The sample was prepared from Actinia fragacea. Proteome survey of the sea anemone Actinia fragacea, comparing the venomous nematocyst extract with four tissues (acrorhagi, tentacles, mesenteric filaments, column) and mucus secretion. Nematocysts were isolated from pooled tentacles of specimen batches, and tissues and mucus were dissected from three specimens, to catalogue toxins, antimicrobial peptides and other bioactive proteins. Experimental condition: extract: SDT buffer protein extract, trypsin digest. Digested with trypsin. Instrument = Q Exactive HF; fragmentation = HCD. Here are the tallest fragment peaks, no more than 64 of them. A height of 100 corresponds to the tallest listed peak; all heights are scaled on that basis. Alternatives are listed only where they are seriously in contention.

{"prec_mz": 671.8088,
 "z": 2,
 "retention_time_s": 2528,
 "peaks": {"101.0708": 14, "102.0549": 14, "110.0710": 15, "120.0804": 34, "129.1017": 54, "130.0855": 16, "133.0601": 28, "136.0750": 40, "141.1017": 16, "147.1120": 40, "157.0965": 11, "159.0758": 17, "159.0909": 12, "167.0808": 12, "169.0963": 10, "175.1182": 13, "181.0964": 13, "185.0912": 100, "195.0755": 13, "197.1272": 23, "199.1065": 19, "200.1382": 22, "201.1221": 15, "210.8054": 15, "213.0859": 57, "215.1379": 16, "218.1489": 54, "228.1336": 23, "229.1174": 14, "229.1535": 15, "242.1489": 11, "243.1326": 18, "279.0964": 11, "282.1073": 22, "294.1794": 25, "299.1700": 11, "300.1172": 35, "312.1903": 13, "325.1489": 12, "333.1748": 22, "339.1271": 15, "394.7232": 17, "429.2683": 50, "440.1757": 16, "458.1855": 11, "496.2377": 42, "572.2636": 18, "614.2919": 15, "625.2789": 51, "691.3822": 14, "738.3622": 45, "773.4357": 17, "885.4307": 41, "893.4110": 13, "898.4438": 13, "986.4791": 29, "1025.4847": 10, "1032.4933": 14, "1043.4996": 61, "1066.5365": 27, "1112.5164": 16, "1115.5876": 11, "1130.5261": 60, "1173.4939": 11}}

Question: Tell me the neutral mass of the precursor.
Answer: Applying (m/z − 1.00728) × 2 yields 1341.603 Da.

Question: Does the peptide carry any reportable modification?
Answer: No, there is none to report.

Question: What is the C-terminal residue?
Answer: K, that is, lysine.

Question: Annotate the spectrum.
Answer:
  147.1120 y1
  218.1489 y2
  333.1748 y3
  496.2377 y4
  625.2789 y5
  738.3622 y6
  885.4307 y7
  986.4791 y8
  1043.4996 y9
  1130.5261 y10
  614.2919 y11^2+
  213.0859 b2
  300.1172 b3
  458.1855 b5
  129.1017 y1-18
  130.0855 y1-17
  200.1382 y2-18
  201.1221 y2-17
  1025.4847 y9-18
  1112.5164 y10-18
  195.0755 b2-18
  282.1073 b3-18
  339.1271 b4-18
  440.1757 b5-18
  185.0912 a2
  159.0758 internal GT
  215.1379 internal IE-28
  243.1326 internal IE
  279.0964 internal YD
  102.0549 E immonium
  120.0804 F immonium
  136.0750 Y immonium

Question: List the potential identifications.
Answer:
- DPSGTFIEYDAK, probability 99%

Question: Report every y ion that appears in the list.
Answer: y1, y2, y3, y4, y5, y6, y7, y8, y9, y10 and y11.

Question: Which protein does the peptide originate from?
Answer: Proteasome subunit alpha type (LOC116305451, A0A6P8IZM9, Actinia tenebrosa), residues 157 to 168.